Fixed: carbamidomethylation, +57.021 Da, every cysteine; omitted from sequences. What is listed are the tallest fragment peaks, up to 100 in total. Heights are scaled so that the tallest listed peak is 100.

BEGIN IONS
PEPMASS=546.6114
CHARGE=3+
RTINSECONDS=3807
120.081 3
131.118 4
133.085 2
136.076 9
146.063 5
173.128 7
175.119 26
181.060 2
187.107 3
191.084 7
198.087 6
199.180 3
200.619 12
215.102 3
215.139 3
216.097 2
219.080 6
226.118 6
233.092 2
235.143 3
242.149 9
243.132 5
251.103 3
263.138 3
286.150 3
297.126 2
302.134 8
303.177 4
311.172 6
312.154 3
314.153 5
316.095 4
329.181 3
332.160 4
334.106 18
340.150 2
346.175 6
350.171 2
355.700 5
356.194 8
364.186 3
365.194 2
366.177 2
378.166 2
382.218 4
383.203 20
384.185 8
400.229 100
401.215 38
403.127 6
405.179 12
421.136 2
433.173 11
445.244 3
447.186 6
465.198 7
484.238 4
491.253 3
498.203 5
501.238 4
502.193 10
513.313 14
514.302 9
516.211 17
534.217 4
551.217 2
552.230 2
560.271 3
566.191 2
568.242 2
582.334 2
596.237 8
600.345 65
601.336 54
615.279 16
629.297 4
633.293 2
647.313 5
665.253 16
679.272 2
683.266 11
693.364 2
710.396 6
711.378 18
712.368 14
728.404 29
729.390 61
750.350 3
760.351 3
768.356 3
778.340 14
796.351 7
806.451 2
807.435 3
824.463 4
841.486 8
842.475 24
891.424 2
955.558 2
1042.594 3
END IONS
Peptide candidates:
- MSDVYSILQ[+0.9840]SIPQR (0.99)
Mods: deamidation on Q9 | Formula: C71H116N18O24S | Monoisotopic mass: 1636.8131 Da | Mass error: -0.4 ppm | Explained intensity: 63% | From protein: Exostosin-2 (EXT2, Q93063) | Taxon: Homo sapiens
Ion assignments: 400.229: y3 | 600.345: y5 | 729.390: y6 | 175.119: y1 | 842.475: y7 | 383.203: y3-NH3 | 711.378: y6-H2O | 334.106: b3 | 665.253: b6-H2O | 712.368: y6-NH3 | 513.313: y4 | 778.340: b7-H2O | 405.179: a4 | 200.619: y3(2+) | 433.173: b4 | 683.266: b6 | 136.076: imm. Y | 302.134: internal SDV | 356.194: y6-H2O(2+) | 596.237: b5 | 191.084: a2 | 796.351: b7 | 465.198: internal SDVY | 226.118: internal PQ | 219.080: b2 | 346.175: internal YSI-H2O | 243.132: internal LQ[+0.9840] | 316.095: b3-H2O | 332.160: internal VYS-H2O | 824.463: y7-H2O | 303.177: y2 | 382.218: y3-H2O | 187.107: internal DV-CO | 1042.594: y9 | 215.102: internal DV | 251.103: internal YS | 235.143: internal VY-CO | 215.139: internal LQ[+0.9840]-CO | 263.138: internal VY | 286.150: y2-NH3 | 768.356: a7 | 364.186: internal YSI | 568.242: a5 | 891.424: b8-H2O | 350.171: internal VYS | 582.334: y5-H2O | 378.166: internal DVY | 955.558: y8 | 365.194: y6(2+) | 233.092: internal YS-H2O

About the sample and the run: The sample was sourced from Homo sapiens. The protease used was trypsin. The technique used to fragment the peptides was HCD.